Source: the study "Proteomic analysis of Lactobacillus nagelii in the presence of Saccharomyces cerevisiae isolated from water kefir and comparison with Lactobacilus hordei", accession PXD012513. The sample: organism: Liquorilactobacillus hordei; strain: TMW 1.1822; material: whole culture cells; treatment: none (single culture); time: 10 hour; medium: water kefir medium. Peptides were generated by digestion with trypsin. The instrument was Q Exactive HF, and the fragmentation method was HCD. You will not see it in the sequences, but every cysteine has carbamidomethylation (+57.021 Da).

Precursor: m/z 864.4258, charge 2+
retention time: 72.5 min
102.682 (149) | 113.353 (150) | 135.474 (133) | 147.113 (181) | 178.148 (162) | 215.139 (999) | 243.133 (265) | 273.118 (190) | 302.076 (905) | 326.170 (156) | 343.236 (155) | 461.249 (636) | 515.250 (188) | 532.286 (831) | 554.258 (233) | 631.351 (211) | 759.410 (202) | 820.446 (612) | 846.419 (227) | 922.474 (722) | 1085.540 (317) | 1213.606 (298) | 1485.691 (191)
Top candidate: EITGNGAYYQVAWQK (confidence 0.99)
Modifications: none | Measured neutral mass: 1726.837 Da | Residues whose order the peaks leave open: E1-I2, T3-N5, G6-A7, W13-Q14
Assigned peaks: {"147.113": "y1", "461.249": "y3", "532.286": "y4", "631.351": "y5", "759.410": "y6", "922.474": "y7", "1085.540": "y8", "1213.606": "y10", "1485.691": "y13", "243.133": "b2", "515.250": "b5", "326.170": "b3-H2O", "554.258": "b6-H2O", "215.139": "a2", "273.118": "internal-TGN"}